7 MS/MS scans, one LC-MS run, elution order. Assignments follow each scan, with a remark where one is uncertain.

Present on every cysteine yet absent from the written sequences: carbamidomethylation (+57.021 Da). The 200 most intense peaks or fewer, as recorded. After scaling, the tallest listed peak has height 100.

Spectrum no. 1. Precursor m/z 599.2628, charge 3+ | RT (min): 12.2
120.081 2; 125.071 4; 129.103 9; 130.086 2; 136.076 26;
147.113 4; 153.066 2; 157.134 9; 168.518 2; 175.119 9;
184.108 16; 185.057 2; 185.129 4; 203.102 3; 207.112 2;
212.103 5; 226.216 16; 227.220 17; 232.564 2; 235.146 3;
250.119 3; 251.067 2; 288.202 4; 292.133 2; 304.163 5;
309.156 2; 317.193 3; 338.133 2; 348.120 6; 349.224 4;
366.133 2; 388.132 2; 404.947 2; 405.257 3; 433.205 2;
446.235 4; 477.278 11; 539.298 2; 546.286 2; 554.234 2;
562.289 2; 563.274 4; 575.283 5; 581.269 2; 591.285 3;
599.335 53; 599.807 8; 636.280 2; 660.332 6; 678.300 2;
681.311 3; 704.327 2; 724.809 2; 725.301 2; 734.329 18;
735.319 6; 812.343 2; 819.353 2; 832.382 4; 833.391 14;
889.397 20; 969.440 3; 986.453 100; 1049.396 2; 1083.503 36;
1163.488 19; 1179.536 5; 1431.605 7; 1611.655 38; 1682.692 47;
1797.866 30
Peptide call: IAYQRN[Deamidated]DDDEEEAAR
Confidence: 60%
Alternative assignments: IAYQ[Deamidated]RNDDDEEEAAR (30%); IAYQR[Deamidated]NDDDEEEAAR (5%)
These differ only in where the modification sits.
Protein match: Caldesmon (CALD1, Q05682)
Position in protein: 25-39
Ions assigned for the first candidate:
175.119,y_1
317.193,y_3
446.235,y_4
575.283,y_5
704.327,y_6
819.353,y_7
1049.396,y_9
724.809,y_12++
1611.655,y_13
1682.692,y_14
185.129,b_2
157.134,a_2
136.076,Imm-Y

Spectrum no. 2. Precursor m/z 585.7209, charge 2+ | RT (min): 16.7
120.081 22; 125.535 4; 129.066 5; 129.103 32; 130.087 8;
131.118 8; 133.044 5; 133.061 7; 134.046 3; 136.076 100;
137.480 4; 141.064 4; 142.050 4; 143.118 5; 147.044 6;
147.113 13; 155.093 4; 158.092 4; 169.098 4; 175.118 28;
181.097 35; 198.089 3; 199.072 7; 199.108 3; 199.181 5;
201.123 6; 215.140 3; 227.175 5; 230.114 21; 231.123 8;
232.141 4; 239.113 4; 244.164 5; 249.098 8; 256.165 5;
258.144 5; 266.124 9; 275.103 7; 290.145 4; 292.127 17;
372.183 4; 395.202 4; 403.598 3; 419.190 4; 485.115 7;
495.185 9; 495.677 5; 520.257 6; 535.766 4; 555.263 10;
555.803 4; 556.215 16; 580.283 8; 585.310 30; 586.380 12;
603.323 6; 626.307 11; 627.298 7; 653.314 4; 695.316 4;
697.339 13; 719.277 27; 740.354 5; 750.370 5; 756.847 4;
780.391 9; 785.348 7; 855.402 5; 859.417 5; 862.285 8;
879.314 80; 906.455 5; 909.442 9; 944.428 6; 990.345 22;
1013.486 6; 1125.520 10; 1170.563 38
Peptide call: unassigned

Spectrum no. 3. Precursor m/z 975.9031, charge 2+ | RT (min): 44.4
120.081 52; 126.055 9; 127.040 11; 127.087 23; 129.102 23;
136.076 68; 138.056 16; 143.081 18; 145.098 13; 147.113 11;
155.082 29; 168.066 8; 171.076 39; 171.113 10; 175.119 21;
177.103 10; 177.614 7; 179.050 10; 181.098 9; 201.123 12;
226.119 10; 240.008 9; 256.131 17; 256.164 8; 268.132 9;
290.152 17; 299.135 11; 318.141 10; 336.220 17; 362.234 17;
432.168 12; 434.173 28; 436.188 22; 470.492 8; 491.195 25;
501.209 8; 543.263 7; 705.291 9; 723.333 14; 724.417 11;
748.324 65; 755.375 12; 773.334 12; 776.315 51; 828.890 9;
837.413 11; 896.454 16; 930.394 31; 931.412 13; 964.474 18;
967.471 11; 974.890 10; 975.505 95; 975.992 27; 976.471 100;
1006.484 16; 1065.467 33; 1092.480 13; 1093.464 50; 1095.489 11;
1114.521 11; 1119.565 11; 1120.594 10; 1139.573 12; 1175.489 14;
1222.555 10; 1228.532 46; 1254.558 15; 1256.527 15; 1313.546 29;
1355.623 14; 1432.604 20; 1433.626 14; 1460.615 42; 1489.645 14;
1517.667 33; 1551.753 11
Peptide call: RCDLCAPGYYGFGPTGC
Confidence: 99%
Alternative assignments: n/a
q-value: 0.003
Protein match: Laminin subunit beta-2 (LAMB2, P55268)
Position in protein: 812-828
Ions assigned:
179.050,y_1
434.173,y_4
491.195,y_5
1175.489,y_11
432.168,b_3
705.291,b_5
776.315,b_6
930.394,b_8
1093.464,b_9
1256.527,b_10
1313.546,b_11
1460.615,b_12
748.324,a_6
1065.467,a_9
1228.532,a_10
226.119,internal APG
256.131,internal GPT
120.081,Imm-F
136.076,Imm-Y

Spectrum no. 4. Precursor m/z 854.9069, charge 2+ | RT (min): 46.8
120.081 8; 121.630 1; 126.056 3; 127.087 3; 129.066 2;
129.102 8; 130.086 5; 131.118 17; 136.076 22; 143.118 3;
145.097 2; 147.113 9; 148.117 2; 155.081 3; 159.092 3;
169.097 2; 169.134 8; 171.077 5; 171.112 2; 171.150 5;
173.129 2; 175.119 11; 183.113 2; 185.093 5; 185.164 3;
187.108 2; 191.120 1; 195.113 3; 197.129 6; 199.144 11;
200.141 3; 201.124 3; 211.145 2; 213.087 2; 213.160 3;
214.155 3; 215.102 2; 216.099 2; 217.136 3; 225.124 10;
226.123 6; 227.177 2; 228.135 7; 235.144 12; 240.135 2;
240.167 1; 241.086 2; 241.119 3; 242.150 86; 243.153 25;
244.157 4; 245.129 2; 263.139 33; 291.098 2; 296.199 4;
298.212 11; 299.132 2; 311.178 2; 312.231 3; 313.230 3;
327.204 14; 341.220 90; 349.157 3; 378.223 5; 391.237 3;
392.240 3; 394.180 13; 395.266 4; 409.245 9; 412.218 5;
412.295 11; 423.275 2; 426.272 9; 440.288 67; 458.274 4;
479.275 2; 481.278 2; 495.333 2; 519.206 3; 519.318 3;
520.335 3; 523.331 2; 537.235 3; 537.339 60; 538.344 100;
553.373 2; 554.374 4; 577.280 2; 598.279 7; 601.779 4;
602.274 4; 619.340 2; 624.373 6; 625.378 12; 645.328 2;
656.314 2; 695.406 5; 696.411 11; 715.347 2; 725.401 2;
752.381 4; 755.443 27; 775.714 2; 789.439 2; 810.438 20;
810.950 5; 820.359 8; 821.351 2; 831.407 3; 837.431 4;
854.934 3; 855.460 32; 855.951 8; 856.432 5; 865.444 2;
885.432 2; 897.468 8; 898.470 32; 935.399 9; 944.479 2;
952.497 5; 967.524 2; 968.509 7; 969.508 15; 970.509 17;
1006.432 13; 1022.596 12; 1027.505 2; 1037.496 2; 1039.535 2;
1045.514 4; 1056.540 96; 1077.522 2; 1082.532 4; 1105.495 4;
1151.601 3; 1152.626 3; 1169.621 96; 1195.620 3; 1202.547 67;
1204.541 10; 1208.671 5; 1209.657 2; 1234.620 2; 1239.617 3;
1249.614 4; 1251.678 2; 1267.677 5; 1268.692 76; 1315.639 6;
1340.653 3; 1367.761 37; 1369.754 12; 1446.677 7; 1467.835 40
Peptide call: YVMLPVADQ[Deamidated]DQCIR
Confidence: 50%
Alternative assignments: YVMLPVADQDQ[Deamidated]CIR (40%)
These differ only in where the modification sits.
Protein match: Haptoglobin (HP, P00738)
Position in protein: 298-311
Ions assigned for the first candidate:
175.119,y_1
820.359,y_6
935.399,y_7
1006.432,y_8
1105.495,y_9
1202.547,y_10
601.779,y_10++
1315.639,y_11
1446.677,y_12
263.139,b_2
394.180,b_3
245.129,b_2-H2O
235.144,a_2
136.076,Imm-Y

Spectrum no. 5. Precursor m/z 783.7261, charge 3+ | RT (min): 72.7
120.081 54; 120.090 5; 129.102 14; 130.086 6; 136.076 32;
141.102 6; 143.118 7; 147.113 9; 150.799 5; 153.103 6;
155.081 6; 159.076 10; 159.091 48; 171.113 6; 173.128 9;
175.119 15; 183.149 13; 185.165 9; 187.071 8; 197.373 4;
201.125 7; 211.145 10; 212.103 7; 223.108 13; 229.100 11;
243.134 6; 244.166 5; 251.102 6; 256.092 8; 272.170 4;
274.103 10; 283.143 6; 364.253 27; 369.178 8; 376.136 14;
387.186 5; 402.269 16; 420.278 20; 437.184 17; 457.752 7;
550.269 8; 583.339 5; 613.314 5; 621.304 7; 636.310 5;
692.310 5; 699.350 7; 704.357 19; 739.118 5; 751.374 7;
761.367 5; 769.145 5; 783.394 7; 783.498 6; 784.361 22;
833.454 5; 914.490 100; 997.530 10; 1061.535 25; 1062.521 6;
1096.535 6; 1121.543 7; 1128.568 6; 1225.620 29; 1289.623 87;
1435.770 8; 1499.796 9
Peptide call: SYWLASAAPLPMM[Oxidation]PLSEEAIR
Confidence: 85%
Alternative assignments: n/a
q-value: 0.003
Protein match: Collagen alpha-4(IV) chain (COL4A4, P53420)
Position in protein: 1540-1560
Ions assigned:
175.119,y_1
704.357,y_6
914.490,y_8
457.752,y_8++
1061.535,y_9
1289.623,y_11
251.102,b_2
437.184,b_3
550.269,b_4
621.304,b_5
997.530,y_9-CH4SO
1128.568,y_10-CH4SO
1225.620,y_11-CH4SO
636.310,y_11-H2O++
1435.770,y_13-CH4SO
761.367,b_7-H2O
223.108,a_2
159.076,internal AS
173.128,internal LS-CO
183.149,internal PL-CO
201.125,internal LS
211.145,internal PL
229.100,internal PM
376.136,internal PMM[Oxidation]
136.076,Imm-Y
159.091,Imm-W

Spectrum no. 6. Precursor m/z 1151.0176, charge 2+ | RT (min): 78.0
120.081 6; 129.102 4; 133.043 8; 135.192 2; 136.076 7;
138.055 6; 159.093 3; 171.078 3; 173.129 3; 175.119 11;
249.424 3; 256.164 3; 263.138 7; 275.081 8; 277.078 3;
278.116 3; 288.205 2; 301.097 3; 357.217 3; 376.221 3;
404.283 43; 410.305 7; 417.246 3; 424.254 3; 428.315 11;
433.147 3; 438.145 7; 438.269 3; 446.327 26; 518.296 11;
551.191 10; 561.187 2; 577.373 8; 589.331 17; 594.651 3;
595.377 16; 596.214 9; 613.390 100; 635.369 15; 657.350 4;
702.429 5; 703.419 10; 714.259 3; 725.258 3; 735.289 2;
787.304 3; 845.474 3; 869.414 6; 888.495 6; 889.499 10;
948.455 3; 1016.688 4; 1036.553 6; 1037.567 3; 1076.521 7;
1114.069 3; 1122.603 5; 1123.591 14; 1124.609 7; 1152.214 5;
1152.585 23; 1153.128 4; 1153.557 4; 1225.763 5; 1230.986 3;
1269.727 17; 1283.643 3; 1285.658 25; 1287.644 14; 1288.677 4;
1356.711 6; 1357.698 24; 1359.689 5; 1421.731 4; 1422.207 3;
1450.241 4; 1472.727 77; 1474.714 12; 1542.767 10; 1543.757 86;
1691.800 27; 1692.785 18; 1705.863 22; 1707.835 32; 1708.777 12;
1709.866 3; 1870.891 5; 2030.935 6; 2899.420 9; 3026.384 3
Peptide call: GTCNYYAN[Deamidated]AYSFWLATIER
Confidence: 40%
Alternative assignments: n/a
Ions assigned:
175.119,y_1
417.246,y_3
518.296,y_4
589.331,y_5
888.495,y_7
1122.603,y_9
1285.658,y_10
1542.767,y_13
433.147,b_4
596.214,b_5
301.097,b_3-H2O
120.081,Imm-F
133.043,Imm-C(cam)
136.076,Imm-Y
159.093,Imm-W

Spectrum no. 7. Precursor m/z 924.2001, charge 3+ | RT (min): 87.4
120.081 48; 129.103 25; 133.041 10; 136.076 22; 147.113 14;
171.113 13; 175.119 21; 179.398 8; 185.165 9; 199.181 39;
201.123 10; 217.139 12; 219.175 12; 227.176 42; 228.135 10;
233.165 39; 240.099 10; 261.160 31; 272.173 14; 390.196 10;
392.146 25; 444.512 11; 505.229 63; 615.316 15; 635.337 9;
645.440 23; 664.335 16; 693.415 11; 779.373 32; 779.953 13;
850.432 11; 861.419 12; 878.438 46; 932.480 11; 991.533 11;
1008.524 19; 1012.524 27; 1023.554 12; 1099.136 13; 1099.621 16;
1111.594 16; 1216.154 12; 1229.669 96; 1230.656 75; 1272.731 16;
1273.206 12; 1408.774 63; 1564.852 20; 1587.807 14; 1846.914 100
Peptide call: LLLFSPSVVHLGVPLSVGVQLQ[Deamidated]DVPR
Confidence: 75%
Alternative assignments: LLLFSPSVVHLGVPLSVGVQ[Deamidated]LQDVPR (5%)
These differ only in where the modification sits.
Ions assigned for the first candidate:
175.119,y_1
272.173,y_2
615.316,y_5
1012.524,y_9
1111.594,y_10
1408.774,y_13
1564.852,y_15
1099.136,y_21++
1216.154,y_23++
1272.731,y_24++
227.176,b_2
199.181,a_2
120.081,Imm-F

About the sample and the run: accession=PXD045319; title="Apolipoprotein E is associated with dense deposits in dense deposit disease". The sample was taken from Homo sapiens. The sample: material: laser-microdissected glomeruli (FFPE kidney biopsy). The protease used was trypsin.